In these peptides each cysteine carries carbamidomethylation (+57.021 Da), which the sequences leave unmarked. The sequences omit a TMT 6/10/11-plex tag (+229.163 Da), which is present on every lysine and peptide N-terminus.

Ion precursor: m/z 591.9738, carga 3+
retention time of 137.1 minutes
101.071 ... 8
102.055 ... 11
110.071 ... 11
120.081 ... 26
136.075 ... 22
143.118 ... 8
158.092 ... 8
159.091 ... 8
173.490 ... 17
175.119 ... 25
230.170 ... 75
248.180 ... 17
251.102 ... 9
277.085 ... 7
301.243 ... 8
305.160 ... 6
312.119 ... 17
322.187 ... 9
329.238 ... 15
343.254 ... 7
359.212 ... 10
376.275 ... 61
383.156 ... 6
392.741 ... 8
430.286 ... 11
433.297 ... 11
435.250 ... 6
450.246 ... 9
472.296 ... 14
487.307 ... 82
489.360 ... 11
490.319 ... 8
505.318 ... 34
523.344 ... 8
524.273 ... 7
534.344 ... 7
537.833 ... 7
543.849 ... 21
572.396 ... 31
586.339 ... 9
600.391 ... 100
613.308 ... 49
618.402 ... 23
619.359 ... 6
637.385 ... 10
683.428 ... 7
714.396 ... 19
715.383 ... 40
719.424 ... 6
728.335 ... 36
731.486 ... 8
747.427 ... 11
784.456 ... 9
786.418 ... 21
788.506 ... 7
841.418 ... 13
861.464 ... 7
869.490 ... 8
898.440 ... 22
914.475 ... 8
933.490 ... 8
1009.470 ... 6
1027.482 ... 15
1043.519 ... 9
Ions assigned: 101.071: immonium Q | 102.055: immonium E | 120.081: immonium F | 136.075: immonium Y | 158.092: y1-17 | 175.119: y1 | 230.170: whole tag | 277.085: int. M[Oxidation]E | 301.243: a1 | 305.160: y2-17 | 322.187: y2 | 329.238: b1 | 430.286: b2 | 450.246: y3 | 487.307: b3 | 572.396: a4 | 600.391: b4 | 613.308: y4 | 683.428: b5-64 | 728.335: y5 | 747.427: b5 | 841.418: y6 | 869.490: b7-64 | 898.440: y7 | 933.490: b7 | 1009.470: y8-18 | 1027.482: y8
Proposed peptides:
  VTGLM[Oxidation]EGLDYQFR (firm, 99%)
Chemical formula: C76[13C]4H125N18[15N]O24S
Matched intensity: 56%
Bond coverage: 12 of 12
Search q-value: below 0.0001
Measured neutral mass: 1772.900 Da

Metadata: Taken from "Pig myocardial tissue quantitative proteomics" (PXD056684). Taxonomy: Sus scrofa domesticus. The study asks how low cumulative doses of doxorubicin affect the myocardium of pigs with pre-existing left ventricular pressure overload from aortic banding. Sixteen pigs were split into control, doxorubicin, banding and banding plus doxorubicin groups, and the heart tissue was analysed by TMT10plex quantitative proteomics, with groups mixed within each multiplex run. Sample conditions: strain: Large White; material: myocardial tissue. The peptides result from digestion with trypsin. Instrument used: Orbitrap Fusion. Fragmentation used: HCD.